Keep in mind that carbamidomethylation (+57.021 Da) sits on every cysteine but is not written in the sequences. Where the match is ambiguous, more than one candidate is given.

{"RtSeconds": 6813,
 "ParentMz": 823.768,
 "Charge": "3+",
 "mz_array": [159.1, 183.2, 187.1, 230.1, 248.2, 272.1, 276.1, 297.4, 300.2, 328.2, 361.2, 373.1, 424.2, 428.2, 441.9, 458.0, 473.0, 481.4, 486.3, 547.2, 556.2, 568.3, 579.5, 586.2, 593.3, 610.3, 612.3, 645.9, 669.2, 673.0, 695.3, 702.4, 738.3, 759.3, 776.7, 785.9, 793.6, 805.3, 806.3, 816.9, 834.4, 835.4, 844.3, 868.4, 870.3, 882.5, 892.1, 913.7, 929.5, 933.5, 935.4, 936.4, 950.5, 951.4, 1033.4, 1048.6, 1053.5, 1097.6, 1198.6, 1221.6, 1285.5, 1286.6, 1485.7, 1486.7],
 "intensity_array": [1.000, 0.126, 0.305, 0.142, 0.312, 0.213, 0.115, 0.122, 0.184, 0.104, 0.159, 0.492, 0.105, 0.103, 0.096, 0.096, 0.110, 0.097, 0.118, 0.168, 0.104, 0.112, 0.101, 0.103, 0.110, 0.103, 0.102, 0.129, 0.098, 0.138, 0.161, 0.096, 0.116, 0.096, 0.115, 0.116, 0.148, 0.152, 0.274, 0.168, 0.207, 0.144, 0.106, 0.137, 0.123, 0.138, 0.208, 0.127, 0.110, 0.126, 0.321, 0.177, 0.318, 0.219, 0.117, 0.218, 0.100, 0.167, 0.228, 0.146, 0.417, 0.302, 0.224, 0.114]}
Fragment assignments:
m/z 248.2: y2 +TK
m/z 361.2: y3 +I
m/z 547.2: y4 +W
m/z 950.5: y7 +QQM(+15.99)
m/z 1097.6: y8 +F
m/z 1198.6: y9 +T
m/z 1285.5: y10 +S
m/z 1485.7: y12 +SL
m/z 892.1: y15(2+) +ILA
m/z 935.4: y16(2+) +S
m/z 187.1: b2 +SV
m/z 373.1: b3 +W
m/z 486.3: b4 +I
m/z 593.3: b12(2+)
m/z 230.1: y2-H2O
m/z 1053.5: b11-H2O
m/z 159.1: imm. W
m/z 951.4: y7 isotope
m/z 1286.6: y10 isotope
m/z 1486.7: y12 isotope
Call: SVWIGGSILASLSTFQQM(+15.99)WITK
Certainty: 0.99
Could also be: none close
Intensity explained: 48% | Source protein: Actin, alpha skeletal muscle (ACTA1, P68133) | Species: Homo sapiens | Neutral mass: 2468.282 Da | Termini: one end was not made by the enzyme

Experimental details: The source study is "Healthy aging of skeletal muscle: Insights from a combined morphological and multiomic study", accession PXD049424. Material from Homo sapiens was analysed. Experimental condition: material: skeletal muscle biopsy; clinical group: healthy (no neuromuscular disorder); extract: whole tissue protein lysate, tryptic digest. Digestion protease: trypsin. Spectra from Orbitrap Fusion Lumos, fragmentation method HCD. Fragment m/z values are accurate only to about 0.5.